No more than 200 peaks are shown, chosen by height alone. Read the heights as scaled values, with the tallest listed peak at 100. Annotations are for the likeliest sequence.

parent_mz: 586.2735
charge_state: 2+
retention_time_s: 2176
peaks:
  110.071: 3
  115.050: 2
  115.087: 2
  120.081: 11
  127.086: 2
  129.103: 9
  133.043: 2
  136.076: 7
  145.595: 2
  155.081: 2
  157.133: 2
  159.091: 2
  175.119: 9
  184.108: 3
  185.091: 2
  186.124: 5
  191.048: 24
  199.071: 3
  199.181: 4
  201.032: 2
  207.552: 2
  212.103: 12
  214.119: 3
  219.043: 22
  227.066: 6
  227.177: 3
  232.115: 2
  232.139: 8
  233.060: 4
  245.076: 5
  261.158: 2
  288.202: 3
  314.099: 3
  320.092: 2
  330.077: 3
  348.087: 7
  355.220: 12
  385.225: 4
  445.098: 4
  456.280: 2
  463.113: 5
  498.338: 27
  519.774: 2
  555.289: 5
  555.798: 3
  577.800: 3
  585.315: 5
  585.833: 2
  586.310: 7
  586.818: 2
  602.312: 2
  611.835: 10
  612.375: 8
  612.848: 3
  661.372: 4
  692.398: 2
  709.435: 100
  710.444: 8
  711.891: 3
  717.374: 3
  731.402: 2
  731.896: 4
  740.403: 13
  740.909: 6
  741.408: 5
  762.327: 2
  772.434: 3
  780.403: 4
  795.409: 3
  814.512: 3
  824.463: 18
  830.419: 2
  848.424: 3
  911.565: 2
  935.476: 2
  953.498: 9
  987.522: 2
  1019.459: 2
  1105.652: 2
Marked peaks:
m/z 175.12: y1
m/z 184.11: int. PN-CO
m/z 191.05: a2
m/z 201.03: b2-H2O
m/z 212.10: int. PN
m/z 219.04: b2
m/z 227.07: int. ED-H2O
m/z 233.06: int. CE
m/z 245.08: int. ED
m/z 288.20: y2
m/z 320.09: a3
m/z 330.08: b3-H2O
m/z 348.09: b3
m/z 355.22: y6 2+
m/z 445.10: b4-H2O
m/z 463.11: b4
m/z 498.34: y4
m/z 612.38: y5
m/z 709.44: y6
m/z 710.44: y6 isotope
m/z 824.46: y7
m/z 953.50: y8
Call: DCEDPNPLIR (0.99)
Modified residues: none
Formula: C48H78N14O18S
Theoretical neutral mass: 1170.5339 Da
Cleavages seen: 7 of 9
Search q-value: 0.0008
Measured neutral mass: 1170.532 Da
Order taken from the database: D1-C2, P7-L8

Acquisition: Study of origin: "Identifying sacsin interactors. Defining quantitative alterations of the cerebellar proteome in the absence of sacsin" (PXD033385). Species in the dataset: Homo sapiens and Mus musculus. Experimental condition: strain: C57BL/6; material: cerebellum; genotype: wild type; extract: whole tissue lysate (8 M urea); method: Orbitrap Exploris 480. The protease here was trypsin. Ions fragmented via HCD.